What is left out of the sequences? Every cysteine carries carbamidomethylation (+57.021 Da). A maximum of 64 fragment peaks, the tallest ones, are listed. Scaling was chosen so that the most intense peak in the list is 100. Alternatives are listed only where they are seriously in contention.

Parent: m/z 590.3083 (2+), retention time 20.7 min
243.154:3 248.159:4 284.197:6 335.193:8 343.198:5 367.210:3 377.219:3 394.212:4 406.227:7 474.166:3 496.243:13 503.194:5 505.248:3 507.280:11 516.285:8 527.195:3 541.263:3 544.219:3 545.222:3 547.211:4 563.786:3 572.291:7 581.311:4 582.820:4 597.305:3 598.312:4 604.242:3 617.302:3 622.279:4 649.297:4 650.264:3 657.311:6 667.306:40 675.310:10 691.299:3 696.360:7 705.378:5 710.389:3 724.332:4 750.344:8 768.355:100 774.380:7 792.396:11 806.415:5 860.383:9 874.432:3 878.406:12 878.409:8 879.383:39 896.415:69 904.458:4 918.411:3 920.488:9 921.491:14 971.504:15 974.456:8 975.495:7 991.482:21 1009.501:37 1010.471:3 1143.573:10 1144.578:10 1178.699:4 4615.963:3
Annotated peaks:
ion	m/z
y2+ +TK	248.159
y3+ +S	335.193
y4+ +A	406.227
y5+ +T	507.280
y6+ +C	667.306
y7+ +T	768.355
y8+ +Q	896.415
y9+ +L	1009.501
y9++	505.248
b3+ +GIL	284.197
b7+	774.380
y6-H2O+	649.297
y7-H2O+	750.344
y8-H2O+	878.406
y8-NH3+	879.383
y9-H2O+	991.482
y9-H2O++	496.243
prec-H2O++	581.311
internal LQT	343.198
Best hit: GILQTCTASTK
Assignment confidence: confident
Elemental formula: C48H86N14O18S
Share of listed intensity explained: 62%
Stretches of unproven order: G1-I2, T10-K11

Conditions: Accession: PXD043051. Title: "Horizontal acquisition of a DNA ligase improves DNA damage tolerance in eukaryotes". This sample is of Adineta vaga origin. Sample details: material: whole animal soluble protein extract. The proteins had been digested by trypsin. Measurements were performed with timsTOF Pro as the instrument.